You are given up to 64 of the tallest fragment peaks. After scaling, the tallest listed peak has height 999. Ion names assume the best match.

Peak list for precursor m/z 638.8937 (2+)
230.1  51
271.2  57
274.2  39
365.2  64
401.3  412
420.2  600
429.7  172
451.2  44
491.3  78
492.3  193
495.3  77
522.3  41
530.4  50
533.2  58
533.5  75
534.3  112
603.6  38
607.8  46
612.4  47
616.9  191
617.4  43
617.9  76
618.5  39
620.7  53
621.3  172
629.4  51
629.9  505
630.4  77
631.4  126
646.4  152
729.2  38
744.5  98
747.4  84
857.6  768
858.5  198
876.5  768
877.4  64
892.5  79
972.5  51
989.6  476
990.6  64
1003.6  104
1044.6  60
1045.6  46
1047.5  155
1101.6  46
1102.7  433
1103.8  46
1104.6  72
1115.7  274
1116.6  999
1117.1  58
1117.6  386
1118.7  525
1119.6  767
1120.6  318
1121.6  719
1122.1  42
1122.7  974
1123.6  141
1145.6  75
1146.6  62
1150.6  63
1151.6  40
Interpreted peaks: y3 (401.3), y4 (530.4), y5 (631.4), y6 (744.5), y7 (857.6), y7++ (429.7), b1 (420.2), b3 (646.4), b4 (747.4), b5 (876.5), b6 (989.6), b7 (1102.7), y2-NH3 (271.2), precursor-H2O++ (629.9), y7 M+1 (858.5), b5 M+1 (877.4), b6 M+1 (990.6), b7 M+1 (1103.8)
Likeliest peptide: [TMTpro]-DLLTELIR [0.99]
Mods: a TMTpro tag on the N-terminus
Precursor error: +0.4 ppm
Bonds covered: 7 of 7
Protein: Formyl-CoA:oxalate CoA-transferase (frc, A0A291QK59)
Position in protein: 80-87
Neutral mass: 1275.773 Da
Order taken from the database: none

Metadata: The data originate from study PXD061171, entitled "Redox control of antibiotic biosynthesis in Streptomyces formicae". Species sampled: Streptomyces formicae. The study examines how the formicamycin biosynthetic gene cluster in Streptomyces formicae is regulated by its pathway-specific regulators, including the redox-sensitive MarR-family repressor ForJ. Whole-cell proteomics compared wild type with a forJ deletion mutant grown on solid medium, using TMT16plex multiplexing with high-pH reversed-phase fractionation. Recorded for this sample: material: whole-cell biomass; medium: SFM agar; time: 5 days growth. Enzymatic digestion was performed using trypsin. Spectra were recorded on Orbitrap Eclipse using CID fragmentation. Expect fragment mass errors of up to 0.5 m/z.